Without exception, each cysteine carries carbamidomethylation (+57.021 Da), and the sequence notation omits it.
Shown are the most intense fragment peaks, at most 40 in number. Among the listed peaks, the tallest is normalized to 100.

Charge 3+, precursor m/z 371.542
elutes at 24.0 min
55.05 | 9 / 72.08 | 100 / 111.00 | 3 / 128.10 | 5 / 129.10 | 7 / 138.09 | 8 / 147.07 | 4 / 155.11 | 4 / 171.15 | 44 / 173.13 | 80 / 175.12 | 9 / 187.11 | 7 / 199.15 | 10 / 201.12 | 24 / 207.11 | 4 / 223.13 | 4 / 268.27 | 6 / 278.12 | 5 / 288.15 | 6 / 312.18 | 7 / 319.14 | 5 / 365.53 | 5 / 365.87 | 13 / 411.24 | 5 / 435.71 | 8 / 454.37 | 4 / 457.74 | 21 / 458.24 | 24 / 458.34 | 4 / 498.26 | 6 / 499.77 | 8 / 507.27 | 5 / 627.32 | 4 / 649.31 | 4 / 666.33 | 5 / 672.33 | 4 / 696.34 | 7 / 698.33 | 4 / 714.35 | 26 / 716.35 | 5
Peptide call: VVTVSSEVHR, 99%
PTMs: none
Elemental formula: C47H81N15O16
Annotation: 72.08 -> imm. V, 171.15 -> a2, 173.13 -> int(VT-CO), 175.12 -> y1, 187.11 -> int(VS), 199.15 -> b2, 201.12 -> int(VT), 312.18 -> y2, 365.53 -> prec-H2O 3+, 457.74 -> y8 2+, 498.26 -> y9-H2O 2+, 507.27 -> y9 2+, 627.32 -> y5, 696.34 -> y6-H2O, 714.35 -> y6

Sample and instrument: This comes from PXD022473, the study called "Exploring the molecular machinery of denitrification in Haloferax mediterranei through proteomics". Organism(s): Haloferax mediterranei ATCC 33500. The digestion used trypsin. Fragmentation was done with CID.